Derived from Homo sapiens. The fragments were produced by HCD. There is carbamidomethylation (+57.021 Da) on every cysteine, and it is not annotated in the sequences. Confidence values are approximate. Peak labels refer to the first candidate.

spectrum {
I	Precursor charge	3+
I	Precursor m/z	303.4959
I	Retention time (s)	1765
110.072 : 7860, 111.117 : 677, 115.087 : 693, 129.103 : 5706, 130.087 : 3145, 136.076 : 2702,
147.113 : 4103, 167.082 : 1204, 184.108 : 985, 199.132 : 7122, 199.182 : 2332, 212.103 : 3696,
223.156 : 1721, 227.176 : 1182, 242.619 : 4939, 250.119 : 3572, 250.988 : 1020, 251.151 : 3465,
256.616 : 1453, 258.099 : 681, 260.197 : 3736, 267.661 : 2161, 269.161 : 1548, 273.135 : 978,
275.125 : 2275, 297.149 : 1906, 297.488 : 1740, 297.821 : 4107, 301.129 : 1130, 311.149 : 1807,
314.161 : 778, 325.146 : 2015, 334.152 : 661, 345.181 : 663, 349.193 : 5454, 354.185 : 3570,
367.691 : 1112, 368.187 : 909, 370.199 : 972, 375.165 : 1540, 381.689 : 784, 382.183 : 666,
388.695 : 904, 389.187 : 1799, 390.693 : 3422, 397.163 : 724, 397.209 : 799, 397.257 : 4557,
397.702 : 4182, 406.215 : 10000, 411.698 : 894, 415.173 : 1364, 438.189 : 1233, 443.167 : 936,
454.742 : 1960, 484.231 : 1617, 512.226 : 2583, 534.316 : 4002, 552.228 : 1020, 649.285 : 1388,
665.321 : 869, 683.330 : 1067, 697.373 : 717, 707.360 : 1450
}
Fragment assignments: 147.113 [y1+ +K], 260.197 [y2+ +L], 397.257 [y3+ +H], 199.132 [y3++], 534.316 [y4+ +H], 267.661 [y4++], 697.373 [y5+ +Y], 349.193 [y5++], 406.215 [y6++ +N], 212.103 [b2+ +PN], 375.165 [b3+ +Y], 512.226 [b4+ +H], 256.616 [b4++], 649.285 [b5+ +H], 325.146 [b5++], 381.689 [b6++ +L], 129.103 [y1-H2O+], 130.087 [y1-NH3+], 397.702 [y6-NH3++], 184.108 [a2+], 484.231 [a4+], 297.821 [precursor-NH3+++], 454.742 [precursor++], 223.156 [int HL-CO], 251.151 [int HL], 273.135 [int YH-CO], 275.125 [int HH], 301.129 [int YH], 415.173 [int NYH], 438.189 [int YHH], 552.228 [int NYHH], 110.072 [imm. H], 136.076 [imm. Y]
Proposed peptide: PNYHHLK
Reliability: 99%
Modified residues: none
Formula: C42H61N13O10
Precursor mass error: -0.6 ppm
Backbone bonds with an ion: 6 of 6
Organism: Homo sapiens
Observed mass: 907.466 Da